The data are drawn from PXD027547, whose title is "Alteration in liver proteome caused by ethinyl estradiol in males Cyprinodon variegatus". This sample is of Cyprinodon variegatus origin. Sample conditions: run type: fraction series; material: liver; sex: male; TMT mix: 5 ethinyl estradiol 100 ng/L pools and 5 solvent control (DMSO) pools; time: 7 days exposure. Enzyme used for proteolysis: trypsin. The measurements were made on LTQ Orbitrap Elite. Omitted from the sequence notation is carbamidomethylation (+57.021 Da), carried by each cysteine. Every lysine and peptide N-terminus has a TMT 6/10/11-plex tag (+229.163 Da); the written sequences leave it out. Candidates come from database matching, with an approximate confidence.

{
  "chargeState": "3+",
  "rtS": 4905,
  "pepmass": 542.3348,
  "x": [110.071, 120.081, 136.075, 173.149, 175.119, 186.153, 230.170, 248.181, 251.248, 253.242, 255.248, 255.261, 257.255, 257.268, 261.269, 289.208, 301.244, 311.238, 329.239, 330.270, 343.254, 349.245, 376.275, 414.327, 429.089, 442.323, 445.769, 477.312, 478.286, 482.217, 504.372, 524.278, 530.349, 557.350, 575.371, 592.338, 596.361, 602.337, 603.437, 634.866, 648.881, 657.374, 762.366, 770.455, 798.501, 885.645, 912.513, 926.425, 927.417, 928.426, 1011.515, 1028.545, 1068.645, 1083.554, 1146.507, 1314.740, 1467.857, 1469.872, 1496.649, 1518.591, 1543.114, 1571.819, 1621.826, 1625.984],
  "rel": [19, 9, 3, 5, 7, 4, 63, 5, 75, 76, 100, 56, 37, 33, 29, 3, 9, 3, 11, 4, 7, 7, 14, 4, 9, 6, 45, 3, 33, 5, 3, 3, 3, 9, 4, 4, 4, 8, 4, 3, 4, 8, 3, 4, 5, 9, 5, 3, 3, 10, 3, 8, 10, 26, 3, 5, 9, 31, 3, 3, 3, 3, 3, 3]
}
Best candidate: VIN(deam)DKGYK
Certainty: 90%
Other possibilities: nothing close
Formula: C66[13C]12H128N13[15N]3O20 | Mass error: +1.3 ppm | Intensity explained: 16% | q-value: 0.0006 | Precursor neutral mass: 1623.983 Da | Residues whose order the peaks leave open: G6-Y7
Fragment assignments: 230.17 intact tag; 376.28 y1; 329.24 b1; 1068.65 y5; 557.35 b3; 301.24 a1; 442.32 b2; 596.36 y3; 414.33 a2; 592.34 y6^2; 648.88 y7^2; 136.08 Y immonium; 477.31 y4^2